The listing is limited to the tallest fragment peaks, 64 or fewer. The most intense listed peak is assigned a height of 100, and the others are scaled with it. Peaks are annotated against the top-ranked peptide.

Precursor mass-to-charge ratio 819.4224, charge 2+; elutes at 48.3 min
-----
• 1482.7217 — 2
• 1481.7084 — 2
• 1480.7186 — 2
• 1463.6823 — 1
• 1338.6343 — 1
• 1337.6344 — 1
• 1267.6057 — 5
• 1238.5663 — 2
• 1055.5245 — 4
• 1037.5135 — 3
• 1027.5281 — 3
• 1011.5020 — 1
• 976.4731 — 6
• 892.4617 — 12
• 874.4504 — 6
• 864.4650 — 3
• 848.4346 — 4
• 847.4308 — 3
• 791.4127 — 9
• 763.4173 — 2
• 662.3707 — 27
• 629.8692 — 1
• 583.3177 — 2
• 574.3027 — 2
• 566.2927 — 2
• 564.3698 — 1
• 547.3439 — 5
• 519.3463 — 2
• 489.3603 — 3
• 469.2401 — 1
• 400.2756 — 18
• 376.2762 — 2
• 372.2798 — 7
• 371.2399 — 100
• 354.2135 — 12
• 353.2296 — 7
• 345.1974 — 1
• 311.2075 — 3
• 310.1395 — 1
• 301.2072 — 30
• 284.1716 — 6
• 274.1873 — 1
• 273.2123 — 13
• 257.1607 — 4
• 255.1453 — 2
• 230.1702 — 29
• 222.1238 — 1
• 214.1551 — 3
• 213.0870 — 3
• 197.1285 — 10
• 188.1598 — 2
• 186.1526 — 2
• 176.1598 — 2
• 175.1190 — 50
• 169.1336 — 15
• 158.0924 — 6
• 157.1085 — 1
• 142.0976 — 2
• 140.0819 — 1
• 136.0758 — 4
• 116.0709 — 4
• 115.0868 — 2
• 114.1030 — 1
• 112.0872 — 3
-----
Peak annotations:
ion	m/z
y1 +R	175.1190
y2 +V	274.1873
y3 +P	371.2399
y5 +PD	583.3177
y7 +TY	847.4308
y8 +E	976.4731
y10 +FD	1238.5663
y11 +V	1337.6344
b1 +[TMT6plex]-A	301.2072
b2 +V	400.2756
b3 +F	547.3439
b4 +D	662.3707
b5 +E	791.4127
b6 +T	892.4617
b7 +Y	1055.5245
b9 +PD	1267.6057
y1-H2O	157.1085
y1-NH3	158.0924
y2-NH3	257.1607
y3-H2O	353.2296
y3-NH3	354.2135
y4-NH3	469.2401
y5-NH3	566.2927
b6-H2O	874.4504
b7-H2O	1037.5135
a1	273.2123
a2	372.2798
a3	519.3463
a5	763.4173
a6	864.4650
a7	1027.5281
int. PV-CO	169.1336
int. PV	197.1285
int. PD	213.0870
int. PDP	310.1395
imm(R-NH3)	112.0872
imm(Y)	136.0758
intact tag	230.1702
y11 isotope	1338.6343
Peptide: [TMT6plex]-AVFDETYPDPVR, probability 99%
PTMs: a TMT 6/10/11-plex tag on the N-terminus
Chemical formula: C72[13C]4H113N16[15N]O23
Intensity explained: 88%
Bonds covered: 10 of 11
Protein match: Alanine--tRNA ligase, cytoplasmic (Aars1, Q8BGQ7)
Residues: 684-695
Species: Mus musculus
Precursor neutral mass: 1636.830 Da

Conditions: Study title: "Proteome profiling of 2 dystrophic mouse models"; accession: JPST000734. Sample origin: Mus musculus. Proteins were cut into peptides with trypsin. The instrument was Q Exactive, and the fragmentation method was HCD.